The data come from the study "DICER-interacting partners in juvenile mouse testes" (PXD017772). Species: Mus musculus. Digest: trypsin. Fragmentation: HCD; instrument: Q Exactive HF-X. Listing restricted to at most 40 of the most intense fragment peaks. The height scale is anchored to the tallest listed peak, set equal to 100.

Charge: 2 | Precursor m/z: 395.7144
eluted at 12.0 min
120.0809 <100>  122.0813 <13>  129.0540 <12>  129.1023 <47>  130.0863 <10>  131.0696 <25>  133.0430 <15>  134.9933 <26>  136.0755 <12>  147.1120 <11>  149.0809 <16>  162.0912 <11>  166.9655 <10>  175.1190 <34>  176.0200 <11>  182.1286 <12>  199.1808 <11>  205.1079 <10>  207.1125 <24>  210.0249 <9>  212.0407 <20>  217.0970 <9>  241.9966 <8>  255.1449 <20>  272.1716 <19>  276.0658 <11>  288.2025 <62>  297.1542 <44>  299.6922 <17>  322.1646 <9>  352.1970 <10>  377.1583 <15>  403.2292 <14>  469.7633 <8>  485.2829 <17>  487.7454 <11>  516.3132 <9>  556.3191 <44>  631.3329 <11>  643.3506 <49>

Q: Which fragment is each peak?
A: F immonium = 120.0809, y1 = 175.1190, a2 = 207.1125, b2-18 = 217.0970, y2-17 = 255.1449, y2 = 272.1716, y4 = 485.2829, y5 = 556.3191, y6 = 643.3506

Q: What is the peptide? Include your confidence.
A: FSANVPR (confidence 99%)

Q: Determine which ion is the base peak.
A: That's F immonium at m/z 120.0809, in other words the immonium ion of phenylalanine.

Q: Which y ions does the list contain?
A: y1, y2, y4, y5 and y6.

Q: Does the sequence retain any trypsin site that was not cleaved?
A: There are none.

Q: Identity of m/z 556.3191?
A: m/z 556.3191 is due to y5, that is, the last 5 residues (ANVPR), charge 1+.